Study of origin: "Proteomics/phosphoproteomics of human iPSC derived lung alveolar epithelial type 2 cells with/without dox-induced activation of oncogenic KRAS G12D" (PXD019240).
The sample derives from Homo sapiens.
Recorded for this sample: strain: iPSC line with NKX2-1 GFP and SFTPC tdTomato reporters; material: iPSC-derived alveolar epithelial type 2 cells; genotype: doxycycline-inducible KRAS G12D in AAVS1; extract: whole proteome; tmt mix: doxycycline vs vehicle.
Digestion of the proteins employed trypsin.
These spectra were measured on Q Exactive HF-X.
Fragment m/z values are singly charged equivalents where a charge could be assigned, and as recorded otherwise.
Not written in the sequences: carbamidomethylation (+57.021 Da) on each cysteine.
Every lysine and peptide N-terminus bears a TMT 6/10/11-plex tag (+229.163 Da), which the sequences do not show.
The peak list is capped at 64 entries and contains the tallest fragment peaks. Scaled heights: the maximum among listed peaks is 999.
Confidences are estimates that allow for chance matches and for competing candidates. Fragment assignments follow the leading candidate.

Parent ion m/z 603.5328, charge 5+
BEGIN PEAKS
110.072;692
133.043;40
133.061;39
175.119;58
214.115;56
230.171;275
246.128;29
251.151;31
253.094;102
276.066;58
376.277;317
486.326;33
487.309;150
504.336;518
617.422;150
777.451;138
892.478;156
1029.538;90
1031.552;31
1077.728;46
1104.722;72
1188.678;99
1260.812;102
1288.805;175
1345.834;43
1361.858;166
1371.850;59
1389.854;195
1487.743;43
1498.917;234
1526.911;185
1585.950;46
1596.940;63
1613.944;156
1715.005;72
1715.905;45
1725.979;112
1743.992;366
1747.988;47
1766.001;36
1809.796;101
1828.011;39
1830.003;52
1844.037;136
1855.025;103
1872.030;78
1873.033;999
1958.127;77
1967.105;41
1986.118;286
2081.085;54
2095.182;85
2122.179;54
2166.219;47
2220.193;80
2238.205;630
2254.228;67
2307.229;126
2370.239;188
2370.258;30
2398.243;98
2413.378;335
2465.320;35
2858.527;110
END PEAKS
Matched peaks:
- 110.07: H immonium
- 133.04: C(cam) immonium
- 230.17: tag ion
- 376.28: y1
- 486.33: y2-H2O
- 487.31: y2-NH3
- 504.34: y2
- 617.42: y3
- 777.45: y4
- 892.48: y5
- 1029.54: y6
- 1104.72: b3
- 1260.81: a5
- 1288.81: b5
- 1361.86: a6
- 1371.85: b6-H2O
- 1389.85: b6
- 1487.74: y10
- 1498.92: a7
- 1526.91: b7
- 1585.95: a8
- 1613.94: b8
- 1844.04: a10
- 1872.03: b10
- 1967.11: b11-H2O
- 2122.18: b12
- 2220.19: b13-NH3
Match: KKCPSTHSEELHDCIQK, 0.99
Modifications: only the fixed ones | Chemical formula: C118[13C]16H221N31[15N]4O38S2 | Theoretical neutral mass: 3012.6296 Da | Matched intensity: 48% | Source protein: Glutamate--cysteine ligase regulatory subunit (GCLM, P48507) | Measured neutral mass: 3012.628 Da | Order not fixed by the main ion series: K1-C3, P4-S5